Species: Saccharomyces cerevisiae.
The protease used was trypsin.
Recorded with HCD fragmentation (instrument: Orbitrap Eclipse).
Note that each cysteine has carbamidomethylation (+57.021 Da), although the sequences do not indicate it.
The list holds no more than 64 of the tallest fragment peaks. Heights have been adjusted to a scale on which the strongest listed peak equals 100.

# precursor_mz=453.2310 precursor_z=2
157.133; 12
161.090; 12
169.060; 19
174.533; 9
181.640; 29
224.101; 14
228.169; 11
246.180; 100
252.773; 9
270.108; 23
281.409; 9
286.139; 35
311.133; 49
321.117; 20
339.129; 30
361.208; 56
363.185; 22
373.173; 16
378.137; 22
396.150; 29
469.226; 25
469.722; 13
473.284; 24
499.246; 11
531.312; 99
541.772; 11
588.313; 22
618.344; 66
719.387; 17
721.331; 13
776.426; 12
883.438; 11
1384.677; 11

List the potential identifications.
EGTSGIDVK (prob. 99%)

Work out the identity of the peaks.
  246.180 y2
  361.208 y3
  531.312 y5
  618.344 y6
  719.387 y7
  228.169 y2-18
  169.060 b2-18
  270.108 b3-18
  286.139 int GID
  373.173 int SGID

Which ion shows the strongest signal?
The annotation at m/z 246.180 is y2, which stands for the last 2 residues (VK), charge 1+.

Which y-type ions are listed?
y2, y3, y5, y6 and y7.

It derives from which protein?
V-type proton ATPase subunit B (VMA2, P16140), residues 81 to 89.

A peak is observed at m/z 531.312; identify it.
The peak at m/z 531.312 belongs to y5, i.e. the last 5 residues (GIDVK), charge 1+.